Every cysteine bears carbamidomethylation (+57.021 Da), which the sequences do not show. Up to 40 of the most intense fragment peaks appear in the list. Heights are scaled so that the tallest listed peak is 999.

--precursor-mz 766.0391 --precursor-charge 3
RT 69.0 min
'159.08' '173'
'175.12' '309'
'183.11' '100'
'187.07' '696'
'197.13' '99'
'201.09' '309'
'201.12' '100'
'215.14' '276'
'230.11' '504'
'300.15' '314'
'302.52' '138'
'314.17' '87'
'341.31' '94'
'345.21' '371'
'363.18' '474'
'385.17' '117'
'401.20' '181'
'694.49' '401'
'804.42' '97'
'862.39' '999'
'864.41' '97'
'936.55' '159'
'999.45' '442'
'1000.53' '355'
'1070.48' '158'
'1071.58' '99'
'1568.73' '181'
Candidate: GELTQVTPSEALAHPTWDMGR
ID confidence: fairly high, 90%
Other contenders: nothing close
PTMs: none
Calculated mass: 2295.0954 Da
Mass error: +0.0 ppm
Matched intensity: 73%
Cleavages seen: 8 of 20
Ions assigned:
159.08 a2
175.12 y1
183.11 internal VT-H2O
187.07 b2
197.13 internal LT-H2O
201.09 internal EA
201.12 internal VT
215.14 internal LT
230.11 internal TQ
300.15 b3
314.17 internal EAL
363.18 y3
385.17 internal PSEA
401.20 b4
862.39 y7
999.45 y8
1070.48 y9

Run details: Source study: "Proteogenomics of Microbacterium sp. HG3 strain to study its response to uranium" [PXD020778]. The sample was prepared from Microbacterium sp. Sample details: strain: HG3. Proteins were cut into peptides with trypsin. The data come from Q Exactive HF.